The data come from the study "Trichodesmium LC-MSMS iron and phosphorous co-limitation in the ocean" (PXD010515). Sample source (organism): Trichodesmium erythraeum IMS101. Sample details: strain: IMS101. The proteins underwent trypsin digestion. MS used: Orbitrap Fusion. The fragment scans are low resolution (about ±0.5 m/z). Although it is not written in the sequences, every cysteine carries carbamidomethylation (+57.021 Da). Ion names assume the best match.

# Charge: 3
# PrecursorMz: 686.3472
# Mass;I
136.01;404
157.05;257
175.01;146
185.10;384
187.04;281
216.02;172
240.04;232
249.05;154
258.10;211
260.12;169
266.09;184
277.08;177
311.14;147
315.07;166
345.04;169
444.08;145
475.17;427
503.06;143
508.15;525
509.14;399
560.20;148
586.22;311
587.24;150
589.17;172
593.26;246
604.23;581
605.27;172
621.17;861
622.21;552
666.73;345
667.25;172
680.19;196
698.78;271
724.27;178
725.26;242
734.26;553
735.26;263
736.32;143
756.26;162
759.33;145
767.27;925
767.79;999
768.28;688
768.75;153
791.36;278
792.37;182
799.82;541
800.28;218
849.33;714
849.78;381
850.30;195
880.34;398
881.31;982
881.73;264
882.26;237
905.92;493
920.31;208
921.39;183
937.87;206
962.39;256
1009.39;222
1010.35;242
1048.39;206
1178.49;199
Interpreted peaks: y2 +LK at 260.12 | y4 +SQ at 475.17 | y5 +E at 604.23 | y6 +Y at 767.27 | y7 +I at 880.34 | y8 +E at 1009.39 | b2 +HQ at 266.09 | b4 +QN at 508.15 | b5 +I at 621.17 | b5++ at 311.14 | b6 +L at 734.26 | b7 +G at 791.36 | b8 +E at 920.31 | b9 +Q at 1048.39 | b10++ +E at 589.17 | y5-H2O at 586.22 | y9-H2O++ at 560.20 | b2-NH3 at 249.05 | a5 at 593.26 | precursor-H2O+++ at 680.19 | imm(Y) at 136.01 | y5 isotope at 605.27 | b6 isotope at 735.26 | b7 isotope at 792.37
First choice: HQQNILGEQEIYESQLK (high, 99%)
Share of listed intensity explained: 39%
Backbone bonds with an ion: 12 of 16
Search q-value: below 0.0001
From protein: Peptidase C14, caspase catalytic subunit p20 (Tery_2624, Q111K5)